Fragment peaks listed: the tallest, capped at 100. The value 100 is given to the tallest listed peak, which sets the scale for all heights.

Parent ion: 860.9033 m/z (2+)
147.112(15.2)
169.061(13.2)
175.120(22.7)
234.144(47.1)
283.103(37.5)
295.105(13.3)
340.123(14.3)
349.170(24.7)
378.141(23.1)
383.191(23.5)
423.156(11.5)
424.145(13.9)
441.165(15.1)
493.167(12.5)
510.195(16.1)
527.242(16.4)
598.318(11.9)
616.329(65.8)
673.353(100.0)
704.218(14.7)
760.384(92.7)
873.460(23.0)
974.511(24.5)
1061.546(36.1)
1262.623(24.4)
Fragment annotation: y1 at 147.112 | y2 at 234.144 | y3 at 349.170 | y6 at 616.329 | y7 at 673.353 | y8 at 760.384 | y9 at 873.460 | y10 at 974.511 | y11 at 1061.546 | y13 at 1262.623 | y6-H2O at 598.318 | b2-H2O at 169.061 | b3-H2O at 283.103 | b4-H2O at 340.123 | b5-H2O at 441.165 | int(PGLD) at 383.191
Peptide: EGNGTSNSTLSGPGLDSK - 99%
Mods: none | Elemental formula: C68H113N21O31 | Calculated mass: 1719.7911 Da | Source protein: Mediator of RNA polymerase II transcription subunit 1 (MED1, Q15648) | Position in protein: 974-991 | Order not shown by the fragments: E1-T5, S6-N7, P13-L15

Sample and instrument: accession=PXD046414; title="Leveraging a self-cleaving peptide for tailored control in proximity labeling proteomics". The sample was prepared from Homo sapiens. Recorded for this sample: material: cells; extract: streptavidin pull-down of biotinylated proteins. The proteins underwent trypsin digestion. Data acquired on Q Exactive HF. Charge deconvolution was applied to those fragments whose charge was readable.